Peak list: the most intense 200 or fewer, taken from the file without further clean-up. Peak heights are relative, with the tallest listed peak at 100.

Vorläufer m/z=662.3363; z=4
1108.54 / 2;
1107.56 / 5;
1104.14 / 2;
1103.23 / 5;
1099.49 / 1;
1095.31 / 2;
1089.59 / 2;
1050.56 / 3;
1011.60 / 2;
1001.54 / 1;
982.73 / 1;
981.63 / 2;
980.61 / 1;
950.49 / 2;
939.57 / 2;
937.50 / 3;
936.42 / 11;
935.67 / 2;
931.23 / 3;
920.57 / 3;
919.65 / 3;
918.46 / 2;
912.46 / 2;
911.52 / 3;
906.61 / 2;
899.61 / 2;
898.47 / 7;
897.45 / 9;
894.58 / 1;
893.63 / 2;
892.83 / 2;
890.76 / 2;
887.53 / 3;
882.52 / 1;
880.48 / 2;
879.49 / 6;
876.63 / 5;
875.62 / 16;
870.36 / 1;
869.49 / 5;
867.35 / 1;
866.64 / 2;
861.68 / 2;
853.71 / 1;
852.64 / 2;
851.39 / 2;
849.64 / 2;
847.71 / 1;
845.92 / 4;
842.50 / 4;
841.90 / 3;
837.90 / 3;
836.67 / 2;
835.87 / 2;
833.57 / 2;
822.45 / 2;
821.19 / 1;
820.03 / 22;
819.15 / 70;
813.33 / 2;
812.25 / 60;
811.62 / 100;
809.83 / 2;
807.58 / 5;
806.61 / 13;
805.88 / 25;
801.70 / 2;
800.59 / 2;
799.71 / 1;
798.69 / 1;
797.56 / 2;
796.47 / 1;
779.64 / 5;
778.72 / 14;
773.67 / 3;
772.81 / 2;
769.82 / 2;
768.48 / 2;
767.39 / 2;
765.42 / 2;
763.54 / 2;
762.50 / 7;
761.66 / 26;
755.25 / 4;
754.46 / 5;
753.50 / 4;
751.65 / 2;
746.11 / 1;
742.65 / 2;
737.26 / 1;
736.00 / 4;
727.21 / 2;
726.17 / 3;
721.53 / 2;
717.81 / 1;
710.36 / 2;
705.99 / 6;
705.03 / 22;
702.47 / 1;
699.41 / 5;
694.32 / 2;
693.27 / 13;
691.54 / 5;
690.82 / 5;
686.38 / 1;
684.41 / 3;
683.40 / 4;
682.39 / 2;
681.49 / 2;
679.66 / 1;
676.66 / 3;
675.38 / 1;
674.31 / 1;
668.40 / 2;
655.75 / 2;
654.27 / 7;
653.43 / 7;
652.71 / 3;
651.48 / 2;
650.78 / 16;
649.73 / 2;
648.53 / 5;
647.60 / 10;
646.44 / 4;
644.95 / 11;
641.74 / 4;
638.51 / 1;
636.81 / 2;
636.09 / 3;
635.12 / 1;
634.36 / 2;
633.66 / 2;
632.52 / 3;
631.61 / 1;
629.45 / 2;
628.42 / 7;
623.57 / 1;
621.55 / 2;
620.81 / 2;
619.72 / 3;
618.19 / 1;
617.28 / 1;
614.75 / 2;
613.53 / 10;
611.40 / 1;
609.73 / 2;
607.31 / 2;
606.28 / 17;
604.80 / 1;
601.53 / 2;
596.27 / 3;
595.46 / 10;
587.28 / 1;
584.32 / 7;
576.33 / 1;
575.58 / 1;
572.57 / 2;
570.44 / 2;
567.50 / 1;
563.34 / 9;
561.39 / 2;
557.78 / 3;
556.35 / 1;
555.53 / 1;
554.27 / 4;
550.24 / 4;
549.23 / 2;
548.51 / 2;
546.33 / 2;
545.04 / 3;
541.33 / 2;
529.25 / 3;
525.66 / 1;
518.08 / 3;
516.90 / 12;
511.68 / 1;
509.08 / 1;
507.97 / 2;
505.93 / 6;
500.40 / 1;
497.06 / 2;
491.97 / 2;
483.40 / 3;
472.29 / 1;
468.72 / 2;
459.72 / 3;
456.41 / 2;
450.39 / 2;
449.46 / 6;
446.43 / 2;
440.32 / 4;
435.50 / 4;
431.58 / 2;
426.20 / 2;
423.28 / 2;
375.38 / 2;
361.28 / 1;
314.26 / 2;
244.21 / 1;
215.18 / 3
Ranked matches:
* TLVKPDDQLDLNDQELKEEFTR [99%]
Mass error: -0.9 ppm | Share of listed intensity explained: 29% | Cleavages seen: 6 of 21 | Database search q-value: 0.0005
Fragment annotation: 705.03 -> y11 2+; 761.66 -> y12 2+; 819.15 -> y13 2+; 875.62 -> y14 2+; 778.72 -> y19 3+; 811.62 -> y20 3+; 215.18 -> b2; 897.45 -> b8; 563.34 -> b10 2+

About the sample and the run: The biological material was derived from Magallana gigas. Sample details: material: gill mitochondria; extract: phosphoprotein-enriched mitochondrial proteins. The digesting enzyme was trypsin. Low-resolution MS/MS; allow 0.5 m/z on fragment masses.